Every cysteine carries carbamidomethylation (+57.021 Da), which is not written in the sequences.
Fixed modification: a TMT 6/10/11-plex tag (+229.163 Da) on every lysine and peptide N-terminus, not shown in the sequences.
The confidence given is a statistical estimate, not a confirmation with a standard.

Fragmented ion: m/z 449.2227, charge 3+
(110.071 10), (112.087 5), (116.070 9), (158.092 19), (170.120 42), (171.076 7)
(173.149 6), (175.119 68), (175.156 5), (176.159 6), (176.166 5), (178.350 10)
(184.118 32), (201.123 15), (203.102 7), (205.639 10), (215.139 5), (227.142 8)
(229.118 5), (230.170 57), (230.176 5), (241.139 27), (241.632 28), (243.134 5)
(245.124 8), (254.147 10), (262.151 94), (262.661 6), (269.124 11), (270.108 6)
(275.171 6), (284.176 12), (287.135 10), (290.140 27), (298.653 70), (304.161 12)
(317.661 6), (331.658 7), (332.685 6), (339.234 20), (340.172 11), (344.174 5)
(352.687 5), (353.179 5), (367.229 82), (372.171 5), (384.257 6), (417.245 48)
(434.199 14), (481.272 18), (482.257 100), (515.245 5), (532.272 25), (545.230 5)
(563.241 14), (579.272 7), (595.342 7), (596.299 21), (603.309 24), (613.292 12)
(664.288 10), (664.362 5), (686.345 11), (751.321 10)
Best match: HDLSTEGDSR (confidence 0.99)
Modified residues: only the fixed ones; Formula: C51[13C]4H89N16[15N]O22; Calculated monoisotopic mass: 1344.6473 Da; Explained intensity: 53%; Backbone bonds with an ion: 8 of 9; Organism: Homo sapiens; Measured neutral mass: 1344.646 Da
Peak assignments:
ion	m/z
immonium H	110.071
immonium R-NH3	112.087
y1-NH3	158.092
y1	175.119
b1++	184.118
int. LS	201.123
int. DL	229.118
tag ion	230.170
b2++	241.632
y2-NH3	245.124
y2	262.151
b4-H2O++	332.685
a1	339.234
b1	367.229
y4	434.199
b2	482.257
y5-H2O	545.230
y5	563.241
b3	595.342
y6	664.288
b4-H2O	664.362
y7	751.321

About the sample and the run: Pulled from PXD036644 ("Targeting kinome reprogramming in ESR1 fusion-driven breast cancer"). Organisms in this study: Homo sapiens and Mus musculus. Sample conditions: material: patient-derived xenograft tumor; clinical group: ER-positive breast cancer; fraction: 05. The proteins were cleaved with trypsin. The mass spectrometer used was LTQ Orbitrap, with HCD as the fragmentation method.